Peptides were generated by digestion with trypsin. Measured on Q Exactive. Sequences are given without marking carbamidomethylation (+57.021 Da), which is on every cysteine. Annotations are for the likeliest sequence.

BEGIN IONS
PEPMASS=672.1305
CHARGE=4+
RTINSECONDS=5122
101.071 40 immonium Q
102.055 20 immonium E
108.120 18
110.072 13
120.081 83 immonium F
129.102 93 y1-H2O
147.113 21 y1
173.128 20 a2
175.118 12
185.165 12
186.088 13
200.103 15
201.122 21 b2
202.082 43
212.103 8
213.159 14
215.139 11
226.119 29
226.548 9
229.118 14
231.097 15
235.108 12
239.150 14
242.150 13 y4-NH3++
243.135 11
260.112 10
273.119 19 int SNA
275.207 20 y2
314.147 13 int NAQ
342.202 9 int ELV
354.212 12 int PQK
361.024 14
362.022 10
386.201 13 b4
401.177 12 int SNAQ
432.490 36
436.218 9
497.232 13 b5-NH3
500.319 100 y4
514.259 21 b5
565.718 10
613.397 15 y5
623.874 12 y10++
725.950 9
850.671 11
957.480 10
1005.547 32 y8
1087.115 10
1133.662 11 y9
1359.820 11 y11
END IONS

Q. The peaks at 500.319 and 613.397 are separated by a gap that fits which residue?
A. Observed 113.078, residue mass 113.084, matched to leucine or isoleucine (L/I).

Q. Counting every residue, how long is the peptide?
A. 23 residues in total.

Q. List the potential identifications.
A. ISNAQLQTELVEILKNMFLPQKK - 0.99

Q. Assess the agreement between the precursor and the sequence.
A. Calculation gives m/z 672.1307, hence an error of -0.2 ppm.

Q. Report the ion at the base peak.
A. The ion observed at m/z 500.319 is y4. It represents the last 4 residues (PQKK), charge 1+.